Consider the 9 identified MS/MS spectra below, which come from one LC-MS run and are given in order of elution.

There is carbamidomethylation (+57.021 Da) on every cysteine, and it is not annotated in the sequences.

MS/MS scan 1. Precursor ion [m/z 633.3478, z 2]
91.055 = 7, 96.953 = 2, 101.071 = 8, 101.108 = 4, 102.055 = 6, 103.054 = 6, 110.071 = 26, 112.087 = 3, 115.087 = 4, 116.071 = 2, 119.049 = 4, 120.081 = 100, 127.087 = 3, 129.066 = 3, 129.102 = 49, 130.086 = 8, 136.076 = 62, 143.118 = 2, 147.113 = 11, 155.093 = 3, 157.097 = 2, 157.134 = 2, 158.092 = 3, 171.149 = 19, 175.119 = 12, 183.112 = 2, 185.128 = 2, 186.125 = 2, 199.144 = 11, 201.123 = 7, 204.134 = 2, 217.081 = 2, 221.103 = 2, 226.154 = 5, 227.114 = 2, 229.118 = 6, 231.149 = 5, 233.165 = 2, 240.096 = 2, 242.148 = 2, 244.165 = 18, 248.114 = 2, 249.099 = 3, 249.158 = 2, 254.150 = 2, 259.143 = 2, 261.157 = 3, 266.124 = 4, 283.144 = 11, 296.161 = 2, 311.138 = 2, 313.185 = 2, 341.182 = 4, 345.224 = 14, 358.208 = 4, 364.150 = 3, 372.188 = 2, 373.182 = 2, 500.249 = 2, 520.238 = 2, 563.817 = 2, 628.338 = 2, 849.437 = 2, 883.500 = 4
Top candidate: KFGVTDFINPK (prob. 90%)
Mass error: -0.4 ppm; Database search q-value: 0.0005
Ion assignments: a1 = 101.108, Imm-F = 120.081, y1-H2O = 129.102, y1-NH3 = 130.086, y1 = 147.113, y2-H2O = 226.154, y2 = 244.165, b2-NH3 = 259.143, y3-NH3 = 341.182, y3 = 358.208, int(TDF) = 364.150

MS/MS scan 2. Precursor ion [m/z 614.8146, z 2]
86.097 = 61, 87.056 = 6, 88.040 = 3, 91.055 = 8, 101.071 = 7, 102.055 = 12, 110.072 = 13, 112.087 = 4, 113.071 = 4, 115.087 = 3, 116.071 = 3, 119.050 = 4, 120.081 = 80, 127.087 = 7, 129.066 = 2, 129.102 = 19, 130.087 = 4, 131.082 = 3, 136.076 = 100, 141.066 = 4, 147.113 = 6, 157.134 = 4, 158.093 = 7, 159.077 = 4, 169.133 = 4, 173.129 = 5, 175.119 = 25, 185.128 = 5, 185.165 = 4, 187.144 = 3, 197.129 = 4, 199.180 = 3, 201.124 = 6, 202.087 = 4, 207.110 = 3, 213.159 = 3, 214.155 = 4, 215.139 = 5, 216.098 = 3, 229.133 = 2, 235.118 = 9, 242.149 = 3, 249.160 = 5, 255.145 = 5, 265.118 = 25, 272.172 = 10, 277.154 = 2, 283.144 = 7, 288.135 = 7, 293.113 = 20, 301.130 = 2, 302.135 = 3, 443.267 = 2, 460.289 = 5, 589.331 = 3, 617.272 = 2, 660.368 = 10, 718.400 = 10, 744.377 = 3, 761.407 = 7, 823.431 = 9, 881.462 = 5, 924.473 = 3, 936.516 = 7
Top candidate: YELYAETLAR (prob. 99%)
Mass error: +0.9 ppm; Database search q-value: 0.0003
Ion assignments: Imm-L/I = 86.097, Imm-E = 102.055, Imm-R-NH3 = 112.087, Imm-Y = 136.076, int(LA-CO) = 157.134, y1-NH3 = 158.093, y1 = 175.119, int(LA) = 185.128, int(TL-CO) = 187.144, int(TL-H2O) = 197.129, int(TL) = 215.139, y2-NH3 = 229.133, int(LY-CO) = 249.160, a2 = 265.118, int(LY) = 277.154, b2 = 293.113, int(AET) = 302.135, y4 = 460.289, y5 = 589.331, y6 = 660.368, y7 = 823.431, y8 = 936.516

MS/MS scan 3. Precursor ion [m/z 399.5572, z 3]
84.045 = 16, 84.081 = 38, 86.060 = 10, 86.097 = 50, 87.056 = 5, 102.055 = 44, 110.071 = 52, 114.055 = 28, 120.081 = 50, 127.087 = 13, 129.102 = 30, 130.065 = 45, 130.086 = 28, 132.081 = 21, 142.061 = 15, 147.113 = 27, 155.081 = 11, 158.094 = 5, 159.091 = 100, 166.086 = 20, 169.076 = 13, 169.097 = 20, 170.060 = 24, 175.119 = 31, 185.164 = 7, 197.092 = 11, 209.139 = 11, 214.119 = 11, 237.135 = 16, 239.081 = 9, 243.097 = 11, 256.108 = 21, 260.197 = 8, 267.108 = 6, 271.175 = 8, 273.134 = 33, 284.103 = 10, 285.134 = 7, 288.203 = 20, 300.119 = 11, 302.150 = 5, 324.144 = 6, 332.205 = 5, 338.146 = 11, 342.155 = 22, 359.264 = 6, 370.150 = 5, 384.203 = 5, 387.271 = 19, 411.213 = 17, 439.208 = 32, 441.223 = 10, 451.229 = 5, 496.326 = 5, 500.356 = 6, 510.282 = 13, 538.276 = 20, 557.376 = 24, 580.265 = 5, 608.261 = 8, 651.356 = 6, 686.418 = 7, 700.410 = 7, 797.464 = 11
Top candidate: VNWPGFHVLK (prob. 99%)
Mass error: -0.4 ppm; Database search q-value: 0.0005
Ion assignments: Imm-K-NH3 = 84.081, Imm-L/I = 86.097, Imm-N = 87.056, Imm-H = 110.071, Imm-F = 120.081, y1-H2O = 129.102, y1-NH3 = 130.086, y1 = 147.113, Imm-W = 159.091, b2-NH3 = 197.092, b2 = 214.119, y2 = 260.197, int(PGF) = 302.150, int(GFH) = 342.155, y3 = 359.264, int(FHV) = 384.203, int(PGFH) = 439.208, int(GFHV) = 441.223, y4 = 496.326, int(PGFHV) = 538.276, int(PGFHVL) = 651.356, y6 = 700.410, y7 = 797.464

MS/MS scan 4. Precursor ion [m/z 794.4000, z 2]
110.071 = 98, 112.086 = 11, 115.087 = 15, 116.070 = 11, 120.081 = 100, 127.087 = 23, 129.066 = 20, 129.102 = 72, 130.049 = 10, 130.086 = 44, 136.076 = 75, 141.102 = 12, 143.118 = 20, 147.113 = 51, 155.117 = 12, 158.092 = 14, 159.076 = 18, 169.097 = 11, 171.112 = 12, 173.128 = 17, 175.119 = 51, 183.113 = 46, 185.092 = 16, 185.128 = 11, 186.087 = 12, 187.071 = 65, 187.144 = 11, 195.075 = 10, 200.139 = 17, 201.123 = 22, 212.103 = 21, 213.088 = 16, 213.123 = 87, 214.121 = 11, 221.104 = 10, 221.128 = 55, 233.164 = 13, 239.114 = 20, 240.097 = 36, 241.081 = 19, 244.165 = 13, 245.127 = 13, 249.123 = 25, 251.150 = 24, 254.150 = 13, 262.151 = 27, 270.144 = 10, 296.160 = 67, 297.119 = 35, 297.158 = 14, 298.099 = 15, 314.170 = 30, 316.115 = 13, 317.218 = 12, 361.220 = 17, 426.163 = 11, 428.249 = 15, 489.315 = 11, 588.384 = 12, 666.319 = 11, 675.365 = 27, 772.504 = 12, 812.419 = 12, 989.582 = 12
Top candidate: (+42.01)-AVTFSDLHTEQGIK (prob. 90%)
Mass error: -5.4 ppm; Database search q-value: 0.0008
Ion assignments: Imm-H = 110.071, Imm-F = 120.081, y1-H2O = 129.102, y1-NH3 = 130.086, y1 = 147.113, a2 = 185.128, b2 = 213.123, b3-H2O = 296.160, b3 = 314.170, y3 = 317.218, y4-NH3 = 428.249, y6 = 675.365, y7 = 812.419

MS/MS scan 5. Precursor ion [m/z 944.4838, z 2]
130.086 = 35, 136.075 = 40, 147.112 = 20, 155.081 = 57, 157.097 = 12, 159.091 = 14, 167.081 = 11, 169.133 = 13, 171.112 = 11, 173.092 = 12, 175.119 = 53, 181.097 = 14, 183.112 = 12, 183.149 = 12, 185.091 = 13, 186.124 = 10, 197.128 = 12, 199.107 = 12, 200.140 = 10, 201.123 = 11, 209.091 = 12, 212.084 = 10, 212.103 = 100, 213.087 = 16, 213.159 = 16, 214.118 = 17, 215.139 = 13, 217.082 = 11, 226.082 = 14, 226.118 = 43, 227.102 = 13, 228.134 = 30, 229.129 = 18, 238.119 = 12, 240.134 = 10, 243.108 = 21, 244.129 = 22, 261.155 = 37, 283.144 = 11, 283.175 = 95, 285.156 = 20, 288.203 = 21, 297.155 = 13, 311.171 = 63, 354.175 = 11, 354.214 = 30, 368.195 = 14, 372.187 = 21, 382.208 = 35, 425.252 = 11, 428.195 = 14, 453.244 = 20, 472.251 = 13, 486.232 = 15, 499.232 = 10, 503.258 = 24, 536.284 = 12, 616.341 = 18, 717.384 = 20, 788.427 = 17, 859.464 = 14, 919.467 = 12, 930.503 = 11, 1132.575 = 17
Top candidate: TTPGGVAATMAAAATLNQNK (prob. 90%)
Mass error: +0.5 ppm; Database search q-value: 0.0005
Ion assignments: y1-NH3 = 130.086, y1 = 147.112, b2-H2O = 185.091, int(PGG) = 212.103, int(GGV) = 214.118, int(GVA) = 228.134, y2-NH3 = 244.129, y2 = 261.155, int(GGVA) = 285.156, int(PGGV) = 311.171, y3-NH3 = 372.187, int(PGGVA) = 382.208, int(PGGVAA) = 453.244, y4-NH3 = 486.232, y4 = 503.258, y5 = 616.341, y6 = 717.384, y7 = 788.427, y8 = 859.464, y9 = 930.503, y11 = 1132.575

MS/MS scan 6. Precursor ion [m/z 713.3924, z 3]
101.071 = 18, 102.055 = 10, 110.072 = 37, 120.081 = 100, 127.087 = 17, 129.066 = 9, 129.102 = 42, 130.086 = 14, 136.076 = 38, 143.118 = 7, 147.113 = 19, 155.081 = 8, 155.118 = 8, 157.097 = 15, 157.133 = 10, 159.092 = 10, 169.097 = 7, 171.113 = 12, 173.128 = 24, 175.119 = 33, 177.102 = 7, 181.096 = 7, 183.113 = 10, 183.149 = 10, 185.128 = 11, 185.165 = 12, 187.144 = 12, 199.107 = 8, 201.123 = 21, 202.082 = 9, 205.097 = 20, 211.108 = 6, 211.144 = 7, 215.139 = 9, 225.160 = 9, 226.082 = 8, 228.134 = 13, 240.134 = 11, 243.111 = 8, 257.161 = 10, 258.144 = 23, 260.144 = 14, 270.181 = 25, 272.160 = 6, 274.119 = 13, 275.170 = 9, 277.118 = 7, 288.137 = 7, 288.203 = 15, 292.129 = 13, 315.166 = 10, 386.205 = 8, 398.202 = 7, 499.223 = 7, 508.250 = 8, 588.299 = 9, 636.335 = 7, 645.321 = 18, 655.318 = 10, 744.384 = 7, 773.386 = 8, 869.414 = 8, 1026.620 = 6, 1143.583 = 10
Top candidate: VGLVQNSIALPTTAHFVDQK (prob. 90%)
Mass error: +1.0 ppm; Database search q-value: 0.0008
Ion assignments: Imm-Q = 101.071, Imm-H = 110.072, Imm-F = 120.081, a2 = 129.102, y1-NH3 = 130.086, y1 = 147.113, b2 = 157.097, y2-H2O = 257.161, y2-NH3 = 258.144, b3 = 270.181, int(SIA) = 272.160, y2 = 275.170, int(NSI) = 315.166, int(NSIA) = 386.205, int(PTTAH) = 508.250, y5 = 636.335, int(PTTAHF) = 655.318, y6 = 773.386, y10 = 1143.583
Looks chimeric with: FGSLFEVGPSQEK, 2+, precursor 712.86. Ions: b2 = 205.097, b3 = 292.129, y5 = 588.299, y6 = 645.321, y7 = 744.384

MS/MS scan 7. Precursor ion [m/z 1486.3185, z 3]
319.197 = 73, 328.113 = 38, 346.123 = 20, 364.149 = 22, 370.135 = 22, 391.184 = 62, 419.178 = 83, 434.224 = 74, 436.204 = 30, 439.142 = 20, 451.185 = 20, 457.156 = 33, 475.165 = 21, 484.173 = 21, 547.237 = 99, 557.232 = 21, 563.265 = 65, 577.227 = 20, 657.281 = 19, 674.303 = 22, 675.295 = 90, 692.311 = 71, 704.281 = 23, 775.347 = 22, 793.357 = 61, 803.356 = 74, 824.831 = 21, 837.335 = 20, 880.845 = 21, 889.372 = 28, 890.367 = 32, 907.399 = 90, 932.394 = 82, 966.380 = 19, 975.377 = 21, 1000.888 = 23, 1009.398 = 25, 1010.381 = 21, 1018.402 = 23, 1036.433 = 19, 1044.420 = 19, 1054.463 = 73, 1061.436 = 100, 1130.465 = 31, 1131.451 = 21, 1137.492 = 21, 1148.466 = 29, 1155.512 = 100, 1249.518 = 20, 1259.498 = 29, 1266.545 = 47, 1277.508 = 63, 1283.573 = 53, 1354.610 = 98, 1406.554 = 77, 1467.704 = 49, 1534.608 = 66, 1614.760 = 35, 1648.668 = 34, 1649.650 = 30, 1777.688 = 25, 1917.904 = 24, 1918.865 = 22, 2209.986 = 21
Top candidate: SGHHQQQEESEEQNEGNSVLSGFSSEFLAQTFNTEEDTAK via the M+1 peak (prob. 90%)
Ion assignments: y3 = 319.197, int(EES-H2O) = 328.113, int(EES) = 346.123, int(SEF) = 364.149, a4 = 391.184, b4 = 419.178, y4 = 434.224, int(FSSE) = 451.185, int(EESE) = 475.165, b5 = 547.237, y5 = 563.265, b6-H2O = 657.281, y6-H2O = 674.303, b6 = 675.295, y6 = 692.311, y7-H2O = 775.347, y7 = 793.357, b7 = 803.356, b14(2+) = 824.831, b15-NH3(2+) = 880.845, y8-NH3 = 890.367, y8 = 907.399, b8 = 932.394, b17-NH3(2+) = 966.380, b18-H2O(2+) = 1009.398, b18(2+) = 1018.402, b9-NH3 = 1044.420, y9 = 1054.463, b9 = 1061.436, b10-H2O = 1130.465, b10-NH3 = 1131.451, y10-H2O = 1137.492, b10 = 1148.466, y10 = 1155.512, a11 = 1249.518, b11-H2O = 1259.498, y11-NH3 = 1266.545, b11 = 1277.508, y11 = 1283.573, y12 = 1354.610, b12 = 1406.554, y13 = 1467.704, b13 = 1534.608, y14 = 1614.760, b14 = 1648.668, b15 = 1777.688

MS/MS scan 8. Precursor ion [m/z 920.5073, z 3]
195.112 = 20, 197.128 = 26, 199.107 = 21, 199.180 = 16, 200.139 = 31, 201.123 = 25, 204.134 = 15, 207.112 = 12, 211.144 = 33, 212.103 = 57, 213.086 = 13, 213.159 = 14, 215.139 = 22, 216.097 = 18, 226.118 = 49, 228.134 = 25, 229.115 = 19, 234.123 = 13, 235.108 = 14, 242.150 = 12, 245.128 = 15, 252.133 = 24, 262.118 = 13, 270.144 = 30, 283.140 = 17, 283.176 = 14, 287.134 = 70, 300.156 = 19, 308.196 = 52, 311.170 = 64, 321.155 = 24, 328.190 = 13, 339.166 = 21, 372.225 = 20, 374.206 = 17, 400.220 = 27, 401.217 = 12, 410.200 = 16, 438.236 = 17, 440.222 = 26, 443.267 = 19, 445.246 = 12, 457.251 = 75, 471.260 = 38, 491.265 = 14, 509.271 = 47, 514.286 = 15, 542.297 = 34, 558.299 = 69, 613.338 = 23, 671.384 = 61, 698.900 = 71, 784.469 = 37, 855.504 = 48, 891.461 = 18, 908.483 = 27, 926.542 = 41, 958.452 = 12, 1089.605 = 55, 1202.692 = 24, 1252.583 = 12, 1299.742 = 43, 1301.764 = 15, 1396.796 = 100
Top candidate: TANLPTPNVPATSVPPIYAALLTPQGR (prob. 99%)
Mass error: -0.6 ppm; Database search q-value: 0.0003
Ion assignments: int(PP) = 195.112, int(VP) = 197.128, int(PT) = 199.107, int(NL-CO) = 200.139, int(YA-CO) = 207.112, int(LP) = 211.144, int(PN) = 212.103, int(LT) = 215.139, int(PQ) = 226.118, int(NL) = 228.134, int(YA) = 235.108, int(PAT-H2O) = 252.133, int(PAT) = 270.144, int(PQG) = 283.140, b3 = 287.134, int(PPI) = 308.196, int(PNV) = 311.170, a4 = 372.225, int(PIY) = 374.206, b4 = 400.220, y4-NH3 = 440.222, int(PIYA) = 445.246, y4 = 457.251, int(PPIY) = 471.260, int(PTPNV) = 509.271, int(PPIYA) = 542.297, y5 = 558.299, int(PPIYAA) = 613.338, y6 = 671.384, y13(2+) = 698.900, y7 = 784.469, y8 = 855.504, b9-NH3 = 891.461, b9 = 908.483, y9 = 926.542, y10 = 1089.605, y11 = 1202.692, y12 = 1299.742, y13 = 1396.796

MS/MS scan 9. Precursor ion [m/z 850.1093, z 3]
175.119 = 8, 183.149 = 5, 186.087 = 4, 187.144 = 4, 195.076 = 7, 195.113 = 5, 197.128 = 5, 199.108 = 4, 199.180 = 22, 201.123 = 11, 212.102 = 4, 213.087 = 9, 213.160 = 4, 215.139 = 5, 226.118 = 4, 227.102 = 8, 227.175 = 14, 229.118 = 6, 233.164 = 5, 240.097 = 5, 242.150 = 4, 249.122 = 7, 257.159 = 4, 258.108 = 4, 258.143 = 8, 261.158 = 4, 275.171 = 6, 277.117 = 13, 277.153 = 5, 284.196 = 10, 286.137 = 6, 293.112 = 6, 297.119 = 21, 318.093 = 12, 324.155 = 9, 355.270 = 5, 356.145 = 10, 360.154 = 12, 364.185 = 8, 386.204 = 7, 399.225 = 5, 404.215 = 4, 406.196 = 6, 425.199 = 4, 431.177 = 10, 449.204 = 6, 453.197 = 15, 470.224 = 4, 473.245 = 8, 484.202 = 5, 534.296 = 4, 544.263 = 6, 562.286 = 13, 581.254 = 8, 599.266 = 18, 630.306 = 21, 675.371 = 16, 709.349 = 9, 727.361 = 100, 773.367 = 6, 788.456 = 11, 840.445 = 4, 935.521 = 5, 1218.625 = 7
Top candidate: LIGVEYIISDDIFETLPPEEQK (prob. 90%)
Mass error: +2.5 ppm; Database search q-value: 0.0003
Ion assignments: int(TL-CO) = 187.144, int(PP) = 195.113, int(TL-H2O) = 197.128, int(PE-CO) = 199.108, a2 = 199.180, int(IS) = 201.123, int(TL) = 215.139, int(PE) = 227.102, b2 = 227.175, int(VE) = 229.118, int(IF-CO) = 233.164, int(EQ-H2O) = 240.097, int(FE-CO) = 249.122, y2-H2O = 257.159, int(EQ) = 258.108, y2-NH3 = 258.143, int(IF) = 261.158, y2 = 275.171, int(FE) = 277.117, int(YI) = 277.153, b3 = 284.196, int(GVE) = 286.137, int(EY) = 293.112, int(SDD) = 318.093, int(PPE) = 324.155, int(PEE) = 356.145, y6(2+) = 364.185, y3-H2O = 386.204, int(IGVE) = 399.225, y3 = 404.215, int(EYI) = 406.196, int(ISDD) = 431.177, int(GVEY) = 449.204, int(PPEE) = 453.197, int(PEEQ) = 484.202, int(PPEEQ) = 581.254, y5 = 630.306, b6 = 675.371, y6-H2O = 709.349, y6 = 727.361, b7 = 788.456, y7 = 840.445, b11 = 1218.625

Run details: The digesting enzyme was trypsin. MS2 fragmentation method: HCD.